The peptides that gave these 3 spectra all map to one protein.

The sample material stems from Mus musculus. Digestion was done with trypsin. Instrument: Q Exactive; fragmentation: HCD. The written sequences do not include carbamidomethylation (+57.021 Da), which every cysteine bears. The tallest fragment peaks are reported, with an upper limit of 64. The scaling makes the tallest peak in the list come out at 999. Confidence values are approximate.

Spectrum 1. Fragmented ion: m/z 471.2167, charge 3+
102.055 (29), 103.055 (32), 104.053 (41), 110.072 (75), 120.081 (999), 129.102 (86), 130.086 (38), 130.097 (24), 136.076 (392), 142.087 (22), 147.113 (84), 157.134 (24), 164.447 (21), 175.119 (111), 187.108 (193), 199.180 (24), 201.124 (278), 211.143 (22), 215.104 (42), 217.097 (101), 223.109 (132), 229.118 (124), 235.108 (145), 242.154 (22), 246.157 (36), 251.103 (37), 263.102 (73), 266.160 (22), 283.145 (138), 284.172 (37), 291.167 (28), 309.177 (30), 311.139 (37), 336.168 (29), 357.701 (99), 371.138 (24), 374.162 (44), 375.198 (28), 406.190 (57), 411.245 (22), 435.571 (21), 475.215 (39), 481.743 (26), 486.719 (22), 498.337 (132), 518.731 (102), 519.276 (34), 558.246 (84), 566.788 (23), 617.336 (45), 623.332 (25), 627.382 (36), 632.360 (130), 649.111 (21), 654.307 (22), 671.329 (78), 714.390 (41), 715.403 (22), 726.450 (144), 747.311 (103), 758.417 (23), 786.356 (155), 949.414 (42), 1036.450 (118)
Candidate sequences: {"FDLSYDLNCHK": 0.99}
Fragment annotation:
110.072,H immonium
120.081,F immonium
129.102,y1-H2O
130.086,y1-NH3
136.076,Y immonium
147.113,y1
201.124,int(LS)
223.109,int(SY-CO)
229.118,int(DL)
235.108,a2
251.103,int(SY)
263.102,b2
266.160,y2-H2O
284.172,y2
336.168,y5^2
475.215,y7^2
518.731,y8^2
558.246,y4
654.307,y5-NH3
671.329,y5
786.356,y6
949.414,y7
1036.450,y8

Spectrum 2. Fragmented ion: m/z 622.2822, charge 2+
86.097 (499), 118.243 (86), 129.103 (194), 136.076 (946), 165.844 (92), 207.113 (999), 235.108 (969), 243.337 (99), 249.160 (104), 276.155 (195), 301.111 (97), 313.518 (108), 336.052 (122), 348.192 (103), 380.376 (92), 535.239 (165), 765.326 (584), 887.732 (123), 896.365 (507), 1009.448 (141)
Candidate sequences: {"AYLMTEGSDEK": 0.99}
Fragment annotation:
86.097,L/I immonium
129.103,y1-H2O
136.076,Y immonium
207.113,a2
235.108,b2
276.155,y2
348.192,b3
535.239,y5
765.326,y7
896.365,y8
1009.448,y9

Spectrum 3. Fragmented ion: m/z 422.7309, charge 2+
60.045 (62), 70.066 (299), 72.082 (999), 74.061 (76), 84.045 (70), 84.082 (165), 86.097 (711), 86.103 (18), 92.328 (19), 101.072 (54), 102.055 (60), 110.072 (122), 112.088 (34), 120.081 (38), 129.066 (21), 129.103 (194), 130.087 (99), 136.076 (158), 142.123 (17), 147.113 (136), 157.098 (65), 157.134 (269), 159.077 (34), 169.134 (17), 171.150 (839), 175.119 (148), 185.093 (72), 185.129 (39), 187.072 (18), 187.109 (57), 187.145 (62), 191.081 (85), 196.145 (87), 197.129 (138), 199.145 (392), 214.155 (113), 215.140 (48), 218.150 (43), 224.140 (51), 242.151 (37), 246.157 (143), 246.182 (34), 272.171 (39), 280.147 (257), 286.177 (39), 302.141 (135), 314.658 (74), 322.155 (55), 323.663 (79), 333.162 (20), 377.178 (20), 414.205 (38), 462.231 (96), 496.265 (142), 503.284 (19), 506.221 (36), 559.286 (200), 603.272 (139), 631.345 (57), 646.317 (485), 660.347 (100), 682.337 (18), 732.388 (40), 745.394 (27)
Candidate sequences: {"VVSPSEAR": 0.99}
Fragment annotation:
60.045,S immonium
70.066,P immonium
72.082,V immonium
84.045,E-H2O immonium
102.055,E immonium
112.088,R-NH3 immonium
157.098,int(SP-CO)
171.150,a2
175.119,y1
185.093,int(SP)
187.109,int(VS)
199.145,b2
246.157,y2
280.147,y5^2
286.177,b3
314.658,y6-H2O^2
323.663,y6^2
462.231,y4
559.286,y5
646.317,y6
745.394,y7

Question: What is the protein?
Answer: Mitofusin-1 (Mfn1, Q811U4).

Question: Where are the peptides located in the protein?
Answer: AYLMTEGSDEK (123-133), VVSPSEAR (270-277), FDLSYDLNCHK (501-511).

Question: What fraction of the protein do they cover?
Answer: A total of 30 of 741 residues (4%).